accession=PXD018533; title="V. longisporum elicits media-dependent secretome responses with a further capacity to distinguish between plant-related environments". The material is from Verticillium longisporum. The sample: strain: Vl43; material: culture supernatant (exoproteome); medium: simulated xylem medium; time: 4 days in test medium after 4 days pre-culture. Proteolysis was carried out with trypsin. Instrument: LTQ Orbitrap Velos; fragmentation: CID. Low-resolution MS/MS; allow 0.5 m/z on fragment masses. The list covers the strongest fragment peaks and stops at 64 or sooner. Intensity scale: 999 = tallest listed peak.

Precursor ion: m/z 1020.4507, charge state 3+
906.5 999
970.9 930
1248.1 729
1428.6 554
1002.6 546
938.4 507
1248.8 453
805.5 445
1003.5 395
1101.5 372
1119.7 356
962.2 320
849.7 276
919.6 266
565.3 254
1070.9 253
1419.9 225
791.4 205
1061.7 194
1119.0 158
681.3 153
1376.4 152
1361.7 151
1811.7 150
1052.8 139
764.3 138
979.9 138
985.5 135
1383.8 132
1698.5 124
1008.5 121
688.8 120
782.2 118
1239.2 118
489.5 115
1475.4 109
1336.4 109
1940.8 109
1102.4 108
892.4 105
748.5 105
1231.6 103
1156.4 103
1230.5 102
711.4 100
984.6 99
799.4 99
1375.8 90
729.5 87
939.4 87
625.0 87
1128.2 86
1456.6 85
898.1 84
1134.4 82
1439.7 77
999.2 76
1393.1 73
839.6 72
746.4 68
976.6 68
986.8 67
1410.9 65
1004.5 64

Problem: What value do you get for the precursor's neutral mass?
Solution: Using (m/z − 1.00728) × 3, the mass is 3058.330 Da.

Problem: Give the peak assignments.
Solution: 489.5: y5, 748.5: y8, 805.5: y9, 919.6: y10, 1119.7: y12, 1248.8: y13, 1361.7: y14, 681.3: y14++, 979.9: y19++, 1061.7: y20++, 1248.1: y23++, 565.3: b5, 791.4: b7, 938.4: b8, 1101.5: b9, 1376.4: b11, 688.8: b11++, 764.3: b12++, 1698.5: b14, 849.7: b14++, 1940.8: b16, 970.9: b16++, 1070.9: b18++, 1128.2: b19++, 1156.4: b20++, 1336.4: b24++, 1393.1: b25++, 1428.6: b26++, 729.5: y15-H2O++, 1239.2: y23-H2O++, 1119.0: b19-H2O++, 625.0: b10++ or y13++, 906.5: y18++ or b15++, 962.2: b16-H2O++ or b16-NH3++, 1230.5: b10-H2O or y13-H2O, 1231.6: y13-NH3 or b10-NH3, 1811.7: b15 or y18, 939.4: b8 iso1, 1102.4: b9 iso1

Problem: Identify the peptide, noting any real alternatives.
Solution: AHLNEPEFYM[Oxidation]QC[Trioxidation]GNIEVTNGGSDTLAGK (fairly high, 90%)